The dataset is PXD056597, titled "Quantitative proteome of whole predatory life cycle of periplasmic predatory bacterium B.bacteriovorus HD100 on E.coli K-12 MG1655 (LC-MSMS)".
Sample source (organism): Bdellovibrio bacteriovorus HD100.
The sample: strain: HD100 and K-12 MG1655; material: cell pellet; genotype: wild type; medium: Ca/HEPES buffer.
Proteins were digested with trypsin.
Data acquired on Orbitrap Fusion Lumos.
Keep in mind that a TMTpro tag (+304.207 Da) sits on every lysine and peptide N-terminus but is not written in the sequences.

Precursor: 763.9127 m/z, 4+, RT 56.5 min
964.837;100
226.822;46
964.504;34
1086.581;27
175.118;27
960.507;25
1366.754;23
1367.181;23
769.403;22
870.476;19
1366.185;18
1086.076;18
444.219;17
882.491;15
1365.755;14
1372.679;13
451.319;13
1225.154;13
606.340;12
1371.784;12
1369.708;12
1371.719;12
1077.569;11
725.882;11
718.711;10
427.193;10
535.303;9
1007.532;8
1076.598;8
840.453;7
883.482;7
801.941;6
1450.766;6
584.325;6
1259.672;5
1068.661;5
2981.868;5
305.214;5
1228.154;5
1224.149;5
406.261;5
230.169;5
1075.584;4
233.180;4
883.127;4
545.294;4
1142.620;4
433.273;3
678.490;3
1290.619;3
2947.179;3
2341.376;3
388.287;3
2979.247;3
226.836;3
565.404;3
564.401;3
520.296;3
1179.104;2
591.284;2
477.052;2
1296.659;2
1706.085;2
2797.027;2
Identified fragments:
175.118  y1
305.214  cleaved tag
406.261  b1
427.193  y4-NH3
444.219  y4
520.296  y6++
535.303  b2
584.325  y7++
606.340  b3
725.882  y10++
769.403  b4
801.941  b11++
870.476  b17+++
882.491  b5
883.127  y20+++
1007.532  b15++
1076.598  b7
1077.569  y16-NH3++
1086.076  y16++
1086.581  y16++ iso1
1142.620  y17++
1224.149  y18++
1259.672  y19++
1450.766  y10
Assignment: TEAYIPPREQIPGEQYKPGDR - 99%
Formula: C124[13C]14H216N32[15N]4O41; Precursor mass error: -1.9 ppm; Bonds covered: 11 of 20; Protein match: Transcription termination/antitermination protein NusA (nusA, Q6MMS7); Location: 163-183; Measured neutral mass: 3051.622 Da; Order not fixed by the main ion series: R8-I11, P12-E14, Y16-K17, P18-D20